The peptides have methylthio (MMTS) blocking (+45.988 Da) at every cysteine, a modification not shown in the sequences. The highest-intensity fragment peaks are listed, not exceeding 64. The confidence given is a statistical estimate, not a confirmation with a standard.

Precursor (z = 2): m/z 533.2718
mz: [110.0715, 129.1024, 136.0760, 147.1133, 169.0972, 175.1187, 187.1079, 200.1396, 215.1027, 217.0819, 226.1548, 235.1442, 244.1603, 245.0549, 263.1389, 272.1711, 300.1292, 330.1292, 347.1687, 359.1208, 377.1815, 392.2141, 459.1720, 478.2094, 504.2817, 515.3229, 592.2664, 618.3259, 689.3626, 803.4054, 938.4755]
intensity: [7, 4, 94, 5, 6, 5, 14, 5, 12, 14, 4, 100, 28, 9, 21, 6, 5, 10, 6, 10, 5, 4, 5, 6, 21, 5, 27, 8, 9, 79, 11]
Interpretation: YVNANPYPK [near certain]
Modifications: none
Calculated monoisotopic mass: 1064.5291 Da
Precursor mass error: -0.0 ppm
Intensity explained: 65%
Bond coverage: 5 of 8
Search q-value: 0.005
Observed mass: 1064.529 Da
Order taken from the database: Y1-V2, P6-P8
Peak identities: 129.1024 is y1-18 | 136.0760 is imm(Y) | 147.1133 is y1 | 226.1548 is y2-18 | 235.1442 is a2 | 263.1389 is b2 | 300.1292 is internal NAN | 377.1815 is b3 | 504.2817 is y4 | 618.3259 is y5 | 689.3626 is y6 | 803.4054 is y7

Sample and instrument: Proteins were proteolysed with trypsin. The peptides were measured on LTQ Orbitrap Elite.